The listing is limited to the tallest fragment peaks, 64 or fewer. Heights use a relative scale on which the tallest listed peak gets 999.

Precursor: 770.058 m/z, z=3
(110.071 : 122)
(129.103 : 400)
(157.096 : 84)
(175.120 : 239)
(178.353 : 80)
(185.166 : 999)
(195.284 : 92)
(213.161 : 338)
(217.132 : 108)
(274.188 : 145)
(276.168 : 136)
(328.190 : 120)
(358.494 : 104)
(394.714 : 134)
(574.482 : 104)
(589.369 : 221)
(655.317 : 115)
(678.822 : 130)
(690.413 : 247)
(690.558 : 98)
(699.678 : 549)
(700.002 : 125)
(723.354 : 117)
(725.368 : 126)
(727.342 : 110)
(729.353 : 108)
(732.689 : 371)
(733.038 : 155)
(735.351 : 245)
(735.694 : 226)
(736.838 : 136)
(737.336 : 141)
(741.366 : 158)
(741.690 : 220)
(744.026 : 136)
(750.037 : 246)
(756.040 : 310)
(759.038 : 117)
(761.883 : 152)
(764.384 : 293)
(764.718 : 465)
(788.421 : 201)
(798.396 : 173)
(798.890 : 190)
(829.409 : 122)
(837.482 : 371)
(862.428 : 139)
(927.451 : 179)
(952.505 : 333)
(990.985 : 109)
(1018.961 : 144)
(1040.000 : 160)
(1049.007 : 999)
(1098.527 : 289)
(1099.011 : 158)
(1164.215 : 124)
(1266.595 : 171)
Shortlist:
1. IVDQEKYASGDKDFTSILTR and a sodium ion in place of a proton (+21.982 Da), position not fixed by the fragments (prob. 0.90)
Measured neutral mass: 2307.152 Da
What each peak is: y1+ (175.120) | a2+ (185.166) | b2+ (213.161) | y2+ (276.168) | b3+ (328.190) | y5+ (589.369) | b12++ (678.822) | y6+ (690.413) | b13-H2O++ (727.342) | precursor-NH3+++ (764.384) | precursor-NH3+++ M+1 (764.718) | y14++ (798.396) | y7+ (837.482) | y15++ (862.428) | y8+ (952.505) | y17++ (990.985) | y18-NH3++ (1040.000)

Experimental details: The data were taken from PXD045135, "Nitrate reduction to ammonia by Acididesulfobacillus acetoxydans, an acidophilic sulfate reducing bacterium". Organism of origin: Acididesulfobacillus acetoxydans. Experimental condition: strain: DSM 29876; material: cells; medium: anoxic basal medium with glycerol and yeast extract; time: mid-exponential phase; treatment: nitrate as electron acceptor (20 mM nitrate). The protein sample was treated with trypsin for digestion. Fragmentation was carried out by HCD, with Orbitrap Exploris 480 as the instrument.